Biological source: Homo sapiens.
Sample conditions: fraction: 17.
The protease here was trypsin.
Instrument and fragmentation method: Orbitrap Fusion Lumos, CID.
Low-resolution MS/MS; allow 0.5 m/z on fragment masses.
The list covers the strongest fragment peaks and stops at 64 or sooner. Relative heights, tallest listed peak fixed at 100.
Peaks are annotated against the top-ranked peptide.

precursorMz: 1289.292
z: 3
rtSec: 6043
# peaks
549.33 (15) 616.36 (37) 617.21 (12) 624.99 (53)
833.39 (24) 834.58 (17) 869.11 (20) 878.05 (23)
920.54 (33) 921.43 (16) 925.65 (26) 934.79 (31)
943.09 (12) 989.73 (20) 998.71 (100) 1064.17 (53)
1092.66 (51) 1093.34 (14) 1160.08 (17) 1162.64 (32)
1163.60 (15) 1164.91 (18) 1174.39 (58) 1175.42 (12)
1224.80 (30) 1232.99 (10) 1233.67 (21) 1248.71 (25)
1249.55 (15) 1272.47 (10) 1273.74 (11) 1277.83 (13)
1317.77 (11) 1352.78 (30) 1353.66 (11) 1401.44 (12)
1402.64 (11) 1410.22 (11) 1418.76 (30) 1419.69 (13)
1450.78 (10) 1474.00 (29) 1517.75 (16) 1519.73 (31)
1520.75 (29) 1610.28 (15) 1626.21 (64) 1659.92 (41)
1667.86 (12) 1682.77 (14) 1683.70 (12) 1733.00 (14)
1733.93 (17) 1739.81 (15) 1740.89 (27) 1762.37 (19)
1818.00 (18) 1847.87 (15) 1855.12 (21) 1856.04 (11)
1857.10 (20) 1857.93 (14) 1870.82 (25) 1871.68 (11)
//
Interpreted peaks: y5 549.33; y9 920.54; y11 1162.64; y12 1233.67; y14 1418.76; y15 1519.73; y16 1682.77; y17 1739.81; y18 1870.82; y28 2+ 1626.21; y30 2+ 1733.93; y31 2+ 1762.37; b4 616.36; b7 1248.71; b7 2+ 624.99; b11 1667.86; b12 2+ 878.05; b13 2+ 934.79; b14 2+ 998.71; b15 2+ 1064.17; b16 2+ 1092.66; b17 2+ 1174.39; b18 2+ 1224.80; b21 2+ 1352.78; b23 2+ 1474.00; b28 2+ 1733.00; b30 2+ 1818.00; y13-NH3 1273.74; b4 M+1 617.21; y9 M+1 921.43; y11 M+1 1163.60; b7 M+1 1249.55; y14 M+1 1419.69; y15 M+1 1520.75; y16 M+1 1683.70; y18 M+1 1871.68
Proposed sequence: (+229.16)-LGTDK(+229.16)C(+57.02)DNSSMSLQMGYTQGANQSGQVFGLGR 0.99
Molecular formula: C155[13C]8H263N45[15N]2O55S3
Share of listed intensity explained: 69%
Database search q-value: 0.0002
Order taken from the database: T3-D4, K5-D7, N8-M11, Q19-G20, N22-Q23, S24-V27, G29-L30, G31-R32